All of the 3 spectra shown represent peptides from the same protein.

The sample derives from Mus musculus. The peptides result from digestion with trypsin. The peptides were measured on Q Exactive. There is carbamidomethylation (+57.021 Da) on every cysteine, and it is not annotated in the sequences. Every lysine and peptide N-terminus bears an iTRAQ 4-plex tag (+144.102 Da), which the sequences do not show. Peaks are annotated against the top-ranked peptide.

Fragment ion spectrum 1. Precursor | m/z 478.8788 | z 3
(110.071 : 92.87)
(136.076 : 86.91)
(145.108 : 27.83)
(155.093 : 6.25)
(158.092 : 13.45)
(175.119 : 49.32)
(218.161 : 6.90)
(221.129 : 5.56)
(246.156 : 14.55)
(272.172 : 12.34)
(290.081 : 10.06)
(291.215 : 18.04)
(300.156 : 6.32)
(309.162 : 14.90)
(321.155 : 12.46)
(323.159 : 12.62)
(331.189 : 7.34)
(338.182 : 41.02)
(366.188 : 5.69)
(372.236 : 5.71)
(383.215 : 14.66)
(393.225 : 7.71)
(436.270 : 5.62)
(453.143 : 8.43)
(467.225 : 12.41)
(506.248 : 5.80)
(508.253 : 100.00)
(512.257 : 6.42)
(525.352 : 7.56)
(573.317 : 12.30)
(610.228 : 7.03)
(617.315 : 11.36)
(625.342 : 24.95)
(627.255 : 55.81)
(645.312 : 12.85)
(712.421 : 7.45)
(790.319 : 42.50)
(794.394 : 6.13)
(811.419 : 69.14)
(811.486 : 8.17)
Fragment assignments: y1+ +R (175.12); y2+ +Y (338.18); y3+ +E (467.23); y4+ +C (627.26); y5+ +Y (790.32); b1+ +T (246.16); b2+ +F (393.23); b3+ +D (508.25); b4+ +H (645.31); b4++ (323.16); y1-NH3+ (158.09); y2-NH3+ (321.16); y4-NH3+ (610.23); a1+ (218.16); a4+ (617.32); int CE (290.08); int YCE (453.14); imm. H (110.07); imm. Y (136.08); tag ion (145.11)
Interpretation: TFDHYCEYR [99%]

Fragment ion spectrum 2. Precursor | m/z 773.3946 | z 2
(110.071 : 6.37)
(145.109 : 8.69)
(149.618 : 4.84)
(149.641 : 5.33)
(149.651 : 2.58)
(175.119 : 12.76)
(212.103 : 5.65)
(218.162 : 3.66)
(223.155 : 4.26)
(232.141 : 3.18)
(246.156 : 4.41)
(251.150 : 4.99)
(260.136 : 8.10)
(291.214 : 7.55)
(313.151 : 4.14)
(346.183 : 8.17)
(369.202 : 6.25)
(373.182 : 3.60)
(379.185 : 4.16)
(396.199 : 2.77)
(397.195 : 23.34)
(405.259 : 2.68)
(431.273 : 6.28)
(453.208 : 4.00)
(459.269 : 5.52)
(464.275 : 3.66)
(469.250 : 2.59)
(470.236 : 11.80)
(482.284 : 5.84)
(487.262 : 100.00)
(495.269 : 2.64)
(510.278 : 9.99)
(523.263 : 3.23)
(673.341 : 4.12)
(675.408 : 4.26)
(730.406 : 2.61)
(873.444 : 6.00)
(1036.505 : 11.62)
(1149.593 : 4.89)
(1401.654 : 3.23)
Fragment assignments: y1+ +R (175.12); y4+ +PNT (487.26); y8+ (873.44); y9+ +Y (1036.51); y10+ +L (1149.59); b1+ +D (260.14); b2+ +H (397.20); b3+ +L (510.28); b4+ +Y (673.34); y3-NH3+ (373.18); y4-H2O+ (469.25); y4-NH3+ (470.24); b2-H2O+ (379.19); a1+ (232.14); a2+ (369.20); a3+ (482.28); int PN (212.10); int HL-CO (223.16); int HL (251.15); int PNT (313.15); imm. H (110.07); tag ion (145.11)
Interpretation: DHLYGTLDPNTR [99%]

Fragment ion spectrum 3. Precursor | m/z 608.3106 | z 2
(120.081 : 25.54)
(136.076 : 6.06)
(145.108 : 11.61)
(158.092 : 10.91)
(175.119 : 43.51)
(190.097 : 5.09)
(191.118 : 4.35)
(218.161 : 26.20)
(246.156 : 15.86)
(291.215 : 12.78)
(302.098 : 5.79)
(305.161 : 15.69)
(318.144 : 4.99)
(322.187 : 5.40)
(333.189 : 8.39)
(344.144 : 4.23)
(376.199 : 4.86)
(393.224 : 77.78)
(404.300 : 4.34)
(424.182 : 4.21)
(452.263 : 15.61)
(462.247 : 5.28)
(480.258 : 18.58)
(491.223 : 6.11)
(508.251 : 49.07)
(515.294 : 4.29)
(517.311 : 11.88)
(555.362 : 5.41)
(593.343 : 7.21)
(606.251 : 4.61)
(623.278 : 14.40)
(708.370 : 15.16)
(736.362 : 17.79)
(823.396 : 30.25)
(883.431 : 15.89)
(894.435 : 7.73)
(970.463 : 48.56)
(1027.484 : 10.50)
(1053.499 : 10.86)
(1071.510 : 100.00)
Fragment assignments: y1+ +R (175.12); y2+ +F (322.19); y3+ +A (393.22); y4+ +D (508.25); y5+ +D (623.28); y6+ +L (736.36); y7+ +F (883.43); y8+ +S (970.46); b1+ +T (246.16); b2+ +S (333.19); b3+ +F (480.26); b4+ +L (593.34); b5+ +D (708.37); b6+ +D (823.40); b7+ +A (894.44); y1-NH3+ (158.09); y2-NH3+ (305.16); y3-NH3+ (376.20); y4-NH3+ (491.22); y5-NH3+ (606.25); b3-H2O+ (462.25); a1+ (218.16); a3+ (452.26); int DDA (302.10); int LDD (344.14); imm. F (120.08); tag ion (145.11)
Interpretation: TSFLDDAFR [99%]

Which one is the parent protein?
Cytoplasmic dynein 1 heavy chain 1 (Dync1h1, Q9JHU4).